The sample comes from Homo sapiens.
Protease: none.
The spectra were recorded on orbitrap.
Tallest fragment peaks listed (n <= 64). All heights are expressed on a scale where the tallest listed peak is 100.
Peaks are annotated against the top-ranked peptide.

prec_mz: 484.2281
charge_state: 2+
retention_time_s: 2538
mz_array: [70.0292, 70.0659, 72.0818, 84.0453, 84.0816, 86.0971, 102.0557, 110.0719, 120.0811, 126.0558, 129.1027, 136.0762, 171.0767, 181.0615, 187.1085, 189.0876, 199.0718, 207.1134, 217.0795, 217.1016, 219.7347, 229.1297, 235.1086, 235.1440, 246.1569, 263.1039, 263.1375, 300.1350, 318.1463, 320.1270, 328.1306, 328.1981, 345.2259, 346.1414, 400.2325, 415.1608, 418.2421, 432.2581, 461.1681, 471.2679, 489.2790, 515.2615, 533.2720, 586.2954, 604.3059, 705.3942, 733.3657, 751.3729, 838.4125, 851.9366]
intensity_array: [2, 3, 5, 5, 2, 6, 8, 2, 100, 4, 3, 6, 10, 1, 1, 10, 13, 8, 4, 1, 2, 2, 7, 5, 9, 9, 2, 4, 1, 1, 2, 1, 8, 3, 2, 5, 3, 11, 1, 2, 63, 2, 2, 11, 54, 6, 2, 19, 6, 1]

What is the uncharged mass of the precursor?
Applying (m/z − 1.00728) × 2 yields 966.442 Da.

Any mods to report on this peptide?
The answer is no.

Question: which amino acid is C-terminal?
Alanine, written A.

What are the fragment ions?
  246.1569 y2 +RA
  345.2259 y3 +V
  432.2581 y4 +S
  489.2790 y5 +G
  604.3059 y6 +D
  751.3729 y7 +F
  838.4125 y8 +S
  217.0795 b2 +ES
  229.1297 y2-NH3
  328.1981 y3-NH3
  471.2679 y5-H2O
  586.2954 y6-H2O
  733.3657 y7-H2O
  199.0718 b2-H2O
  346.1414 b3-H2O
  461.1681 b4-H2O
  102.0557 a1
  189.0876 a2
  187.1085 internal SV
  207.1134 internal SF-CO
  235.1086 internal SF
  263.1039 internal FD
  320.1270 internal FDG
  400.2325 internal GSVR
  72.0818 immonium V
  84.0453 immonium E-H2O
  120.0811 immonium F

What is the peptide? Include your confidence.
ESFDGSVRA 0.99

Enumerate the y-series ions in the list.
y2, y3, y4, y5, y6, y7 and y8.

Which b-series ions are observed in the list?
b2.